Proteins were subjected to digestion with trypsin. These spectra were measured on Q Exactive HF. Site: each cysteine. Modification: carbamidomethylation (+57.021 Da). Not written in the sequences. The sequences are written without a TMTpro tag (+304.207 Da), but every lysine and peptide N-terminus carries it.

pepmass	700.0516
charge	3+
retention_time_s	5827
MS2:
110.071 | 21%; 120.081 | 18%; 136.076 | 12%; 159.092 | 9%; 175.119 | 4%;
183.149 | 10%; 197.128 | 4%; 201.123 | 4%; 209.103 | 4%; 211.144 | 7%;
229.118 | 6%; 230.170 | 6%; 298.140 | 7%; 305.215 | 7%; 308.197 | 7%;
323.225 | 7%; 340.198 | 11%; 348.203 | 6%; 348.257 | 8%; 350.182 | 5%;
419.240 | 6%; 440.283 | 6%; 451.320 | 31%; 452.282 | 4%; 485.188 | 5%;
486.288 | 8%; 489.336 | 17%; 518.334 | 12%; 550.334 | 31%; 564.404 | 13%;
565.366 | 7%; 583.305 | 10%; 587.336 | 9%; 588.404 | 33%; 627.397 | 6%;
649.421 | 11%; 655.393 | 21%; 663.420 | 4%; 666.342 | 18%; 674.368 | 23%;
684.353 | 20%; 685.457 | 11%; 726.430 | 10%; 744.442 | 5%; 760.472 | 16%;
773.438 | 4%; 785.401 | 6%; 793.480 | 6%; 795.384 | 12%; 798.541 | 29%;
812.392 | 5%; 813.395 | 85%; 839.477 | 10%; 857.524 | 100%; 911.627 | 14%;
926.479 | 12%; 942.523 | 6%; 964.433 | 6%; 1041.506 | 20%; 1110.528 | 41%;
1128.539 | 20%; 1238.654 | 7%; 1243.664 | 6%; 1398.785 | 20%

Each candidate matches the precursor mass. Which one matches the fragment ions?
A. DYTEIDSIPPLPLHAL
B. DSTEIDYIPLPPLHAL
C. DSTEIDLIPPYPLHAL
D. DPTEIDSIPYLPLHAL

Option: A; peptide: DYTEIDSIPPLPLHAL.

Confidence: 0.99
Peaks accounted for:
m/z 110.071: imm(H)
m/z 136.076: imm(Y)
m/z 183.149: int(IP-CO)
m/z 201.123: int(SI)
m/z 209.103: int(HA)
m/z 211.144: int(IP)
m/z 229.118: int(ID)
m/z 305.215: cleaved tag
m/z 308.197: int(IPP)
m/z 340.198: y3
m/z 348.203: int(PLH)
m/z 419.240: int(PLHA)
m/z 518.334: int(PPLPL)
m/z 550.334: y5
m/z 583.305: b2
m/z 655.393: int(PPLPLH)
m/z 663.420: y6
m/z 666.342: b3-H2O
m/z 684.353: b3
m/z 760.472: y7
m/z 785.401: a4
m/z 795.384: b4-H2O
m/z 813.395: b4
m/z 857.524: y8
m/z 926.479: b5
m/z 1041.506: b6
m/z 1110.528: b7-H2O
m/z 1128.539: b7